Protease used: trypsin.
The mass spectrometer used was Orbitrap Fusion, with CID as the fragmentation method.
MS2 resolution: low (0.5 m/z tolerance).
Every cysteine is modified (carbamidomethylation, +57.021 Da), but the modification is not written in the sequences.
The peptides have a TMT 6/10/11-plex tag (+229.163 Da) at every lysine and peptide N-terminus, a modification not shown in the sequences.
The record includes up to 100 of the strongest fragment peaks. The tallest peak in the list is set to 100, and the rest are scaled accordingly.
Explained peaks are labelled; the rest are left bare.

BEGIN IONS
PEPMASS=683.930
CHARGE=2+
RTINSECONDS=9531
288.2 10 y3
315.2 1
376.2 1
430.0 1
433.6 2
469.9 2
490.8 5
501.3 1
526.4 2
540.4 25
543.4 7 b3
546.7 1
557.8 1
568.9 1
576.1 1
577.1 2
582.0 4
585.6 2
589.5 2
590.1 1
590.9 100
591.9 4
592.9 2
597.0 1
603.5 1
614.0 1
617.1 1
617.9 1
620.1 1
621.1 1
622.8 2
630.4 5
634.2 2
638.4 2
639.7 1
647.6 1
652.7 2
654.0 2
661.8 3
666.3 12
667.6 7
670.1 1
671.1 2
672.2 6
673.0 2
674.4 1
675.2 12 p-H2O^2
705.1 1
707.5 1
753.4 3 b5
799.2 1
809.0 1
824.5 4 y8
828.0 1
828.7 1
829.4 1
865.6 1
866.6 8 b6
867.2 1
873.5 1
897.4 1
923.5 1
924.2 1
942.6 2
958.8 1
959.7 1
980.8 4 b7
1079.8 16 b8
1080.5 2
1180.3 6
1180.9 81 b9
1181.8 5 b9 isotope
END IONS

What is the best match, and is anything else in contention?
- TVLPLLNVTPA (very strong)

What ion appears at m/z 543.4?
Ion: b3. m/z: 543.4. Corresponds to the first 3 residues (TVL), charge 1+.

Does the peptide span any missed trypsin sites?
None present.